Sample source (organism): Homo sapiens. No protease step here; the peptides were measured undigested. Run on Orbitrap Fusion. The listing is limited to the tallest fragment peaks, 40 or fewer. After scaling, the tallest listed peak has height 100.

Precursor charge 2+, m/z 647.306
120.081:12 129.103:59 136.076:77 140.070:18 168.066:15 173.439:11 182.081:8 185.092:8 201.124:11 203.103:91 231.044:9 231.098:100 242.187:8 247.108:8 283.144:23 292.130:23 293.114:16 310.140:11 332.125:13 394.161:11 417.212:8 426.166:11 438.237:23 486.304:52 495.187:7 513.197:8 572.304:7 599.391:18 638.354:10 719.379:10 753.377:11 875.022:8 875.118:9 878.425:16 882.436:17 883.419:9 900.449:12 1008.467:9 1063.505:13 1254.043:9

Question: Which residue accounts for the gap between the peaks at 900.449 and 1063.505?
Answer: The spacing of 163.056 matches tyrosine (Y), whose residue mass is 163.063.

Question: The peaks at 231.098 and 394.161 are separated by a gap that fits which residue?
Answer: The interval measures 163.063 and matches tyrosine (Y), residue mass 163.063.

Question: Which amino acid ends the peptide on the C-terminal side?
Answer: That is tyrosine (Y).

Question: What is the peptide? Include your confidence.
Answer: TEYFDSLKQY
P(correct): 0.99

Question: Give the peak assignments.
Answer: [(120.081, "imm F"), (136.076, "imm Y"), (182.081, "y1"), (201.124, "int. SL"), (203.103, "a2"), (231.098, "b2"), (242.187, "int. LK"), (292.130, "y2-H2O"), (293.114, "y2-NH3"), (310.140, "y2"), (394.161, "b3"), (426.166, "int. YFD"), (438.237, "y3"), (513.197, "int. YFDS"), (638.354, "y5"), (753.377, "y6"), (882.436, "y7-H2O"), (883.419, "y7-NH3"), (900.449, "y7"), (1063.505, "y8")]

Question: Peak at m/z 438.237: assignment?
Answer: That peak, m/z 438.237, is y3: the last 3 residues (KQY), charge 1+.